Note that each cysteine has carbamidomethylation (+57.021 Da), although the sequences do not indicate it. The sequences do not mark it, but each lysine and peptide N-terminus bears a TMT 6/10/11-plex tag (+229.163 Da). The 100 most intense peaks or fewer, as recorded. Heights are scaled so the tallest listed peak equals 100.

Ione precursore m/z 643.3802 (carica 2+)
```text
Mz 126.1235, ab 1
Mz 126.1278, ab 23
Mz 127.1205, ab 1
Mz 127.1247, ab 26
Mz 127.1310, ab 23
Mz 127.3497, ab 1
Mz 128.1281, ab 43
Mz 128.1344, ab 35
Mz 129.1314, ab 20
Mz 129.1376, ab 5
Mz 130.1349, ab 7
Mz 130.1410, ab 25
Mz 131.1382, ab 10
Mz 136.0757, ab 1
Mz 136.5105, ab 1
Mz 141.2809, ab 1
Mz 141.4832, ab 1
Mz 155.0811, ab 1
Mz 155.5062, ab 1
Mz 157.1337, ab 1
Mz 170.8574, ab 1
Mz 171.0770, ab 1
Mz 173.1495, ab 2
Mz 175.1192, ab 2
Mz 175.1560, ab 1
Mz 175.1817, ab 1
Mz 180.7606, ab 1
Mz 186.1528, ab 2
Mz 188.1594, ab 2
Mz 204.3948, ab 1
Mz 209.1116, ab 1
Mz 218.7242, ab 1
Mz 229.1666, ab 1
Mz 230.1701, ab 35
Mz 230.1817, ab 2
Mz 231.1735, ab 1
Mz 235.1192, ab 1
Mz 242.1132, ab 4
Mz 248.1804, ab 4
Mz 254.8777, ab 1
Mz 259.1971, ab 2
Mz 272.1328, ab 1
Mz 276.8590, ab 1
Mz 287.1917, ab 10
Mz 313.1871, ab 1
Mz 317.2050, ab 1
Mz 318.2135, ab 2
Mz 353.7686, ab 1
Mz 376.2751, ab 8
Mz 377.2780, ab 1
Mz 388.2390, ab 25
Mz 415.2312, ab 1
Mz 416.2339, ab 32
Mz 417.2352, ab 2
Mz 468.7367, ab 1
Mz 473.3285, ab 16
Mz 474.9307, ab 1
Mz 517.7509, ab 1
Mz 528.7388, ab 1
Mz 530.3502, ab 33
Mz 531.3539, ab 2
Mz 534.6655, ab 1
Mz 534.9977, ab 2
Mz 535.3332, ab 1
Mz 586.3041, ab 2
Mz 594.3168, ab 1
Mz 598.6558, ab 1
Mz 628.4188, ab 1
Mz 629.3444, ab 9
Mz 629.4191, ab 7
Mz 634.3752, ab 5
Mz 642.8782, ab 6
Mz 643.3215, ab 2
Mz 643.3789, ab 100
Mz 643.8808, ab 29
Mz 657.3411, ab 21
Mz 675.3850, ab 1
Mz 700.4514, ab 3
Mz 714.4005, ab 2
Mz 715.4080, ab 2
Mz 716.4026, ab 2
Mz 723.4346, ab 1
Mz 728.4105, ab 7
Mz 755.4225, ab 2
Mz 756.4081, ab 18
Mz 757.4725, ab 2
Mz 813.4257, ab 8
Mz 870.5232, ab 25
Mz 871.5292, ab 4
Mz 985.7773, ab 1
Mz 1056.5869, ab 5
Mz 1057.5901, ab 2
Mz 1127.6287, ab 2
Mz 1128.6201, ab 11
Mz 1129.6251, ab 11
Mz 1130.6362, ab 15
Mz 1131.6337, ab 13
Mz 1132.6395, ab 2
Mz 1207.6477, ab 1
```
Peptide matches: {"GEP(+15.99)GAVGPK": 0.90}
Modified residues: oxidation on P3
Theoretical neutral mass: 1284.7443 Da
Bond coverage: 8 of 8
Source protein: Collagen alpha-2(VIII) chain (COL8A2, P25067)
Position in protein: 264-272
Residues whose order the peaks leave open: none
Fragment matches:
precursor 2+: 643.3789
reporter: 128.1281
whole tag: 230.1701
reporter: 128.1344
y3: 530.3502
b2: 416.2339
precursor 2+ isotope: 643.8808
reporter: 127.1247
a2: 388.2390
reporter: 130.1410
y7: 870.5232
reporter: 127.1310
reporter: 126.1278
b5: 657.3411
reporter: 129.1314
b6: 756.4081
y2: 473.3285
reporter: 131.1382
b1: 287.1917
a5: 629.3444
y1: 376.2751
b7: 813.4257
reporter: 130.1349
a6: 728.4105
y4: 629.4191
reporter: 129.1376
precursor-H2O 2+: 634.3752
y7 isotope: 871.5292
internal P(+15.99)GA: 242.1132
y5: 700.4514
b4: 586.3041
a1: 259.1971
b2 isotope: 417.2352
y6: 757.4725
y3 isotope: 531.3539
whole tag isotope: 231.1735
y1 isotope: 377.2780
reporter: 127.1205
reporter: 126.1235
internal P(+15.99)G: 171.0770
internal GP: 155.0811

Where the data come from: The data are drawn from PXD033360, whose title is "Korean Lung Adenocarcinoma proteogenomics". Species: Homo sapiens. The sample: material: lung tissue; clinical group: never-smoker lung adenocarcinoma without EGFR or ALK alteration; extract: tryptic peptides, high-pH reversed-phase fraction, global proteome; fraction: 9. Digestion was done with trypsin. Peptides were fragmented with HCD and the spectra were recorded on Q Exactive.